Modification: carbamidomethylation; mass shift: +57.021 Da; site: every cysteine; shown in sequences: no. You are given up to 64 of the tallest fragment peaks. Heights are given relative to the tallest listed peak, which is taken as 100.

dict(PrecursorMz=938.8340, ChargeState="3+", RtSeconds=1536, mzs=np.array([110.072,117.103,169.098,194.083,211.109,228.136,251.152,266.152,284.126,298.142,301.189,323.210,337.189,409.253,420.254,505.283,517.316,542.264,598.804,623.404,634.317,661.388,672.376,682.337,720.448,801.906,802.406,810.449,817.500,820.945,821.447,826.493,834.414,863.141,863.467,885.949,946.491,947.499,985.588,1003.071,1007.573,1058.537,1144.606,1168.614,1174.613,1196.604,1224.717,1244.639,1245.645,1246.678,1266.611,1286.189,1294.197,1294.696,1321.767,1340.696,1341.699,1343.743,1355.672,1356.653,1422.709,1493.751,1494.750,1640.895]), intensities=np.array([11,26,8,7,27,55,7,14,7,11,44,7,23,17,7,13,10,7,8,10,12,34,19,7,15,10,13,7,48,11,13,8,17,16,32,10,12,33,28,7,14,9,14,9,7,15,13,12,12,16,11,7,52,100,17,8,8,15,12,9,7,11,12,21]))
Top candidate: VQPGENSVLHLPEAPPAAPAPPPPKPGK with a sodium ion in place of a proton (+21.982 Da) (unlocalised) (0.40)
Observed mass: 2813.480 Da
Marked peaks: 1294.696 -> y26^2+ isotope, 228.136 -> b2, 1294.197 -> y26^2+, 817.500 -> y8, 301.189 -> y3, 661.388 -> y14^2+, 985.588 -> y10, 211.109 -> b2-NH3, 337.189 -> int(APPA), 1640.895 -> y17, 1321.767 -> y14, 409.253 -> y8^2+, 720.448 -> y7, 266.152 -> int(APP), 1224.717 -> y13, 505.283 -> int(PPAAPA), 821.447 -> y17^2+ isotope, 1494.750 -> b14 isotope, 1493.751 -> b14, 820.945 -> y17^2+, 110.072 -> imm. H, 517.316 -> int(PPPPK), 1174.613 -> b11, 284.126 -> int(PGE), 1422.709 -> b13, 323.210 -> int(PPK)

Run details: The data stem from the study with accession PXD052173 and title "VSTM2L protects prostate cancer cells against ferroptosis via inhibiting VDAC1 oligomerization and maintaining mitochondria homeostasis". Sample from Homo sapiens. Sample details: strain: LNCaP; material: cells; health: prostate cancer; genotype: overexpression of 3xFlag-VSTM2L; treatment: anti-Flag pull-down of VSTM2L; extract: anti-Flag immunoprecipitate, gel bands. Proteolysis was carried out with trypsin. Fragmentation was carried out by HCD, with Q Exactive HF as the instrument.